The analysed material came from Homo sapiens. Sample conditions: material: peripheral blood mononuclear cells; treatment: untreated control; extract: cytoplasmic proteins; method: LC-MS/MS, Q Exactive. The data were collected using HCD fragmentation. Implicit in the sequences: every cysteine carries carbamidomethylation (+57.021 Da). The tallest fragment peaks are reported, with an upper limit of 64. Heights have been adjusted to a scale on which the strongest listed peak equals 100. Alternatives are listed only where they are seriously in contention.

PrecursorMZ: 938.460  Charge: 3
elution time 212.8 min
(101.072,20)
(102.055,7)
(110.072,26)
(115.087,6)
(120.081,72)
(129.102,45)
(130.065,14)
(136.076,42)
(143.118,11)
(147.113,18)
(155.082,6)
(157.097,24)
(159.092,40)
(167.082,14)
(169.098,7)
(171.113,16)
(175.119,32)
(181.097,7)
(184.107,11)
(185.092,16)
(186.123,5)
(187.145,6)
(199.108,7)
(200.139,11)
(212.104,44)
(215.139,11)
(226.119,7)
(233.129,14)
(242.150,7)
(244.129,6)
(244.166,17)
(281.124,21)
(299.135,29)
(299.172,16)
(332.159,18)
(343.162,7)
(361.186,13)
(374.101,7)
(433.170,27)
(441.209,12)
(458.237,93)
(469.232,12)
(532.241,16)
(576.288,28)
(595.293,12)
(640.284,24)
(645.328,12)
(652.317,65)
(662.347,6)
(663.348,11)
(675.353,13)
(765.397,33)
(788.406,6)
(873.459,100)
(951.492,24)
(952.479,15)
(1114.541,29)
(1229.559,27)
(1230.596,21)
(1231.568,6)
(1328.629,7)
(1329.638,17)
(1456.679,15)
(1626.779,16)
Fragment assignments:
101.07 → Q immonium
102.06 → E immonium
110.07 → H immonium
129.10 → a2
136.08 → Y immonium
143.12 → internal IG-CO
155.08 → internal PG
157.10 → b2
159.09 → W immonium
167.08 → internal SP-H2O
171.11 → internal IG
175.12 → y1
181.10 → y3^2
184.11 → internal PN-CO
185.09 → internal SP
212.10 → internal PN
226.12 → b3-H2O
242.15 → internal LQ
244.13 → b3
281.12 → internal SPN-H2O
299.14 → internal SPN
299.17 → internal GLQ
343.16 → internal QVD
361.19 → y3
433.17 → internal PYGD
441.21 → y4-NH3
458.24 → y4
532.24 → internal PYGDV
595.29 → y5
645.33 → internal PYGDVI
652.32 → y6
765.40 → y7
951.49 → y8
1114.54 → y9
1229.56 → y10
1328.63 → y11
1329.64 → y11 iso1
1456.68 → y12
1626.78 → y14
Rank 1: VGSPNSPYGDVIGLQVDYWLGHPGER picked at isotope +1
Est. probability: 65%
Alternative assignments: VGSPN[Deamidated]SPYGDVIGLQVDYWLGHPGER (25%)
A deamidated peptide is hard to tell from a heavier isotope of the unmodified one.
Protein match: Phosphofurin acidic cluster sorting protein 1 (PACS1, Q6VY07); Organism: Homo sapiens